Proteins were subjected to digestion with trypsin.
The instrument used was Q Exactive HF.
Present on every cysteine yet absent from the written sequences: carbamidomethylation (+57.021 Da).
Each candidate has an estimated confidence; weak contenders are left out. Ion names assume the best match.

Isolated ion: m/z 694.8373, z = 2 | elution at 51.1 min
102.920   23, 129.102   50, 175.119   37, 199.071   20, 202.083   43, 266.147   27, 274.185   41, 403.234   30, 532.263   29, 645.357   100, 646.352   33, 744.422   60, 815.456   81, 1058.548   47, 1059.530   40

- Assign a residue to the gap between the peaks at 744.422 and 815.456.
  The spacing of 71.034 matches alanine (A), whose residue mass is 71.037.

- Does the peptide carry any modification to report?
  No, nothing to report.

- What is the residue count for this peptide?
  Number of residues: 12.

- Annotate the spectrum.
  y1 +R = 175.119 | y2 +V = 274.185 | y3 +E = 403.234 | y4 +E = 532.263 | y5 +L = 645.357 | y6 +V = 744.422 | y7 +A = 815.456 | y9 +NE = 1058.548 | b2 +NS = 202.083

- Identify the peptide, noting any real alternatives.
  NSENEAVLEEVR
Chance of being right: 0.99

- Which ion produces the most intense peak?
  Ion y5 is the peak at m/z 645.357: the last 5 residues (LEEVR), charge 1+.

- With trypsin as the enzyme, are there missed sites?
  No site was missed.

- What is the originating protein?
  Serine hydroxymethyltransferase (glyA, Q97R16), residues 392 to 403.

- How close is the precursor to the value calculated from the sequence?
  The calculated m/z comes out at 694.8362, for an error of +1.5 ppm.